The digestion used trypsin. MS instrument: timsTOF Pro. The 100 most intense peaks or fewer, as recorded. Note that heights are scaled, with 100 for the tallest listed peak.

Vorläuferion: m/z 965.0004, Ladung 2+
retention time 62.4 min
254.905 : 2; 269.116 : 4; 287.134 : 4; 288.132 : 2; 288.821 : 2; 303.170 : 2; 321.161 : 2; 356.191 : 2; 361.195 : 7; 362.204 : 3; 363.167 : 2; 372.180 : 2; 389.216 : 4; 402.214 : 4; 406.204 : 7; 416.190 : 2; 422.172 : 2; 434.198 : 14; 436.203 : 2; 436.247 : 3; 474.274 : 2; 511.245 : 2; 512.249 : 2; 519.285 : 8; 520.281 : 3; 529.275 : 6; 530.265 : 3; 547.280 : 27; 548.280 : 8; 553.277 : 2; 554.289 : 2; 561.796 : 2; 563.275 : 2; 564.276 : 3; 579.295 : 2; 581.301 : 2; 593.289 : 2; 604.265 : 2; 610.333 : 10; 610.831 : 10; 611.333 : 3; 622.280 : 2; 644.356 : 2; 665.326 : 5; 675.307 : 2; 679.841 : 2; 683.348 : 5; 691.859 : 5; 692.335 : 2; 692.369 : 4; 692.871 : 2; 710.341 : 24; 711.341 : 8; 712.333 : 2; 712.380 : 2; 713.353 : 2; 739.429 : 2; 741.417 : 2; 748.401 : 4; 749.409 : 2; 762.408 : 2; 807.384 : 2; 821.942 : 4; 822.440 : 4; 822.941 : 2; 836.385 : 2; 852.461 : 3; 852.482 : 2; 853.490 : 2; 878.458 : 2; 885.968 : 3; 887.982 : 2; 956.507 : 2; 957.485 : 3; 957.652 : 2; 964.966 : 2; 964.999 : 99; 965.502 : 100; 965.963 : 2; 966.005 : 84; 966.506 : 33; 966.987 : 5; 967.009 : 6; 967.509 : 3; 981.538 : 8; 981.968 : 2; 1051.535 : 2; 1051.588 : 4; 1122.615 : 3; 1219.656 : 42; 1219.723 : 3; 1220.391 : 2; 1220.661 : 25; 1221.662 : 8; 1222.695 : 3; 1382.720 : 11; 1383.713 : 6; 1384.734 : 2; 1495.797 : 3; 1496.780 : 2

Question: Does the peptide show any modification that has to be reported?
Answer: No, none to report.

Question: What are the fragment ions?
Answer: 361.20 is y2 +WR | 474.27 is y3 +L | 852.48 is y6 +LQH | 1051.59 is y8 +AQ | 1122.62 is y9 +A | 1219.66 is y10 +P | 610.33 is y10(2+) | 1382.72 is y11 +Y | 691.86 is y11(2+) | 1495.80 is y12 +L | 748.40 is y12(2+) | 821.94 is y13(2+) +F | 885.97 is y14(2+) +Q | 287.13 is b3 +SAQ | 434.20 is b4 +F | 547.28 is b5 +L | 710.34 is b6 +Y | 807.38 is b7 +P | 683.35 is y11-17(2+) | 416.19 is b4-18 | 529.28 is b5-18 | 530.27 is b5-17 | 692.34 is b6-18 | 406.20 is a4 | 519.29 is a5 | 956.51 is precursor-17(2+) | 965.00 is precursor(2+) | 389.22 is internal QFL | 548.28 is b5 isotope | 610.83 is y10(2+) isotope | 611.33 is y10(2+) 2nd isotope | 711.34 is b6 isotope | 822.44 is y13(2+) isotope | 822.94 is y13(2+) 2nd isotope | 853.49 is y6 isotope | 965.50 is precursor(2+) isotope | 966.01 is precursor(2+) 2nd isotope | 966.51 is precursor(2+) 3rd isotope | 1220.66 is y10 isotope | 1221.66 is y10 2nd isotope | 1383.71 is y11 isotope

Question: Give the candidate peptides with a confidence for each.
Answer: SAQFLYPAAQLQHLWR
Match confidence: near certain

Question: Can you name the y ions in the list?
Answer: y2, y3, y6, y8, y9, y10, y11, y12, y13 and y14.

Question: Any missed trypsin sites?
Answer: Zero missed sites.

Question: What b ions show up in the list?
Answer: b3, b4, b5, b6 and b7.